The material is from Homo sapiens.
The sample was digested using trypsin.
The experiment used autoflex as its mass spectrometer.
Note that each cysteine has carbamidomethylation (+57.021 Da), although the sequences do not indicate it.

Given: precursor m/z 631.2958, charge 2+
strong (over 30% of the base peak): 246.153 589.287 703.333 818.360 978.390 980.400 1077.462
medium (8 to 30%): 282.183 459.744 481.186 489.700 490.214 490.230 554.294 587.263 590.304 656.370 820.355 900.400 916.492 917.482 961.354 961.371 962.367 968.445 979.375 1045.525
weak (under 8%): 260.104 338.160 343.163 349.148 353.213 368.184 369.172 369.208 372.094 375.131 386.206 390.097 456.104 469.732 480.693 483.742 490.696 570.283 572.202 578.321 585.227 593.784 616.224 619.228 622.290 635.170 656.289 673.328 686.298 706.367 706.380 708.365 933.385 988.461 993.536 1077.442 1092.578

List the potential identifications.
ALVCDNVEDAR
Match confidence: high, 99%

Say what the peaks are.
246.153 → y2
260.104 → VC internal
343.163 → y6-H2O^2
375.131 → VCD internal
480.693 → y8-H2O^2
481.186 → y8-NH3^2
489.700 → y8^2
490.230 → y4
587.263 → y10-NH3^2
589.287 → y5
622.290 → parent-H2O^2
686.298 → y6-NH3
703.333 → y6
818.360 → y7
961.371 → y8-NH3
962.367 → y8-NH3 isotope
978.390 → y8
1077.462 → y9